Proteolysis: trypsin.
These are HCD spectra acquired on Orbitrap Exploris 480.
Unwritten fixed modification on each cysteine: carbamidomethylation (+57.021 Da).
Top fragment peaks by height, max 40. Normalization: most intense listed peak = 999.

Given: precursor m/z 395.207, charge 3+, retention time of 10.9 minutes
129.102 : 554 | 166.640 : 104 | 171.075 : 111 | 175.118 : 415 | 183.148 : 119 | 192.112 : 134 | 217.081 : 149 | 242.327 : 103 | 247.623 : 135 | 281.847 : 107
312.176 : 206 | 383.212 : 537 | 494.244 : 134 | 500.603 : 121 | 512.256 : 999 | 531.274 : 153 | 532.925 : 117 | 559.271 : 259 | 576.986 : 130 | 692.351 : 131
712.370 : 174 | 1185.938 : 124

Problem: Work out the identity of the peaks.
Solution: 175.12 [y1]; 192.11 [y3 2+]; 217.08 [ES internal]; 247.62 [y4-H2O 2+]; 312.18 [y2]; 383.21 [y3]; 494.24 [y4-H2O]; 512.26 [y4]; 531.27 [a5]; 559.27 [b5]; 712.37 [y6]

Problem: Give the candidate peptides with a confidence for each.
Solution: {"KVDESIEAHR": "99%"}

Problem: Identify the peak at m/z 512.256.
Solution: It is y4 at m/z 512.256: the last 4 residues (EAHR), charge 1+.

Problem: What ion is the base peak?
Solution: The ion y4 gives the peak at m/z 512.256; it corresponds to the last 4 residues (EAHR), charge 1+.

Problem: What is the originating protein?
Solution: Winged helix-turn-helix domain-containing protein (CELE_H14E04.2, H2L0A6), residues 237 to 246.